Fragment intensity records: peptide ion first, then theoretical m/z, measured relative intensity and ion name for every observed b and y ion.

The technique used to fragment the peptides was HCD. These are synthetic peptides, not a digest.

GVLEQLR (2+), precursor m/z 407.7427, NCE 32
[
157.097 ... 170 <b2>
175.119 ... 230 <y1>
270.181 ... 30 <b3>
288.203 ... 110 <y2>
329.698 ... 30 <y5^2+>
416.262 ... 430 <y3>
545.304 ... 699 <y4>
640.366 ... 20 <b6>
658.388 ... 999 <y5>
]

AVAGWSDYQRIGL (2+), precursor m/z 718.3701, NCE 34
[
132.102 ... 30 <y1>
171.113 ... 609 <b2>
189.123 ... 50 <y2>
242.150 ... 110 <b3>
299.171 ... 100 <b4>
302.207 ... 20 <y3>
458.309 ... 160 <y4>
485.251 ... 40 <b5>
572.283 ... 20 <b6>
586.367 ... 160 <y5>
749.430 ... 470 <y6>
864.457 ... 320 <y7>
951.489 ... 999 <y8>
1134.533 ... 40 <b10>
1137.569 ... 200 <y9>
1194.590 ... 390 <y10>
1247.617 ... 20 <b11>
1265.627 ... 420 <y11>
]

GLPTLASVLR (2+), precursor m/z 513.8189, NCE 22
[
171.113 ... 20 <b2>
428.766 ... 999 <y8^2+>
474.303 ... 20 <y4>
482.297 ... 10 <b5>
545.341 ... 50 <y5>
658.425 ... 30 <y6>
759.472 ... 20 <y7>
856.525 ... 60 <y8>
]

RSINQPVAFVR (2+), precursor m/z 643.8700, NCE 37
[
175.119 ... 999 <y1>
244.140 ... 40 <b2>
274.187 ... 60 <y2>
300.167 ... 150 <b5^2+>
348.693 ... 140 <b6^2+>
357.224 ... 50 <b3>
398.227 ... 80 <b7^2+>
421.256 ... 60 <y3>
433.746 ... 40 <b8^2+>
471.267 ... 180 <b4>
492.293 ... 100 <y4>
591.361 ... 50 <y5>
599.326 ... 559 <b5>
688.414 ... 500 <y6>
795.447 ... 150 <b7>
816.473 ... 110 <y7>
866.484 ... 360 <b8>
930.516 ... 210 <y8>
1013.553 ... 230 <b9>
1043.600 ... 170 <y9>
1112.621 ... 110 <b10>
1130.632 ... 310 <y10>
]